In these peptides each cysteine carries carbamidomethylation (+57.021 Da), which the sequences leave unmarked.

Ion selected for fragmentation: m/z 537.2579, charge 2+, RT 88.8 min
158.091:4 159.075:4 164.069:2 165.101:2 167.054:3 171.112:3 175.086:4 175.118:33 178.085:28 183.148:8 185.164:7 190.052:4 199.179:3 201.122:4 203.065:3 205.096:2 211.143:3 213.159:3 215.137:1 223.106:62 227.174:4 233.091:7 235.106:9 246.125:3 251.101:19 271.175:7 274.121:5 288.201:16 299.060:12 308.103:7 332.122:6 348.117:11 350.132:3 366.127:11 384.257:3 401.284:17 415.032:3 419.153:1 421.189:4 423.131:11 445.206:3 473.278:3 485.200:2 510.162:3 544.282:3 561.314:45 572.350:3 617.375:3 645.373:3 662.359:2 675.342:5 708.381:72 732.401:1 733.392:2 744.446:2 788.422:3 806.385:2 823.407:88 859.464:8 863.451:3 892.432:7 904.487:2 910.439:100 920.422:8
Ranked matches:
1. YSDFCIIR (99%)
PTMs: only the fixed ones
Calculated mass: 1072.5012 Da
Mass error: +0.1 ppm
Measured neutral mass: 1072.501 Da
Residues whose order the peaks leave open: none
Assignments:
158.091 4 y1-NH3
159.075 4 n/a
164.069 2 n/a
165.101 2 n/a
167.054 3 n/a
171.112 3 n/a
175.086 4 n/a
175.118 33 y1
178.085 28 n/a
183.148 8 n/a
185.164 7 n/a
190.052 4 n/a
199.179 3 internal-II-CO
201.122 4 n/a
203.065 3 internal-SD
205.096 2 n/a
211.143 3 n/a
213.159 3 n/a
215.137 1 n/a
223.106 62 a2
227.174 4 internal-II
233.091 7 b2-H2O
235.106 9 n/a
246.125 3 internal-CI-CO
251.101 19 b2
271.175 7 y2-NH3
274.121 5 internal-CI
288.201 16 y2
299.060 12 n/a
308.103 7 internal-FC
332.122 6 internal-SDF-H2O
348.117 11 b3-H2O
350.132 3 internal-SDF
366.127 11 b3
384.257 3 y3-NH3
401.284 17 y3
415.032 3 n/a
419.153 1 n/a
421.189 4 internal-FCI
423.131 11 internal-DFC
445.206 3 n/a
473.278 3 n/a
485.200 2 n/a
510.162 3 internal-SDFC
544.282 3 y4-NH3
561.314 45 y4
572.350 3 n/a
617.375 3 n/a
645.373 3 n/a
662.359 2 n/a
675.342 5 n/a
708.381 72 y5
732.401 1 n/a
733.392 2 n/a
744.446 2 n/a
788.422 3 n/a
806.385 2 y6-NH3
823.407 88 y6
859.464 8 n/a
863.451 3 n/a
892.432 7 y7-H2O
904.487 2 n/a
910.439 100 y7
920.422 8 n/a

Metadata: Proteins were proteolysed with trypsin. The spectra were recorded on Q Exactive.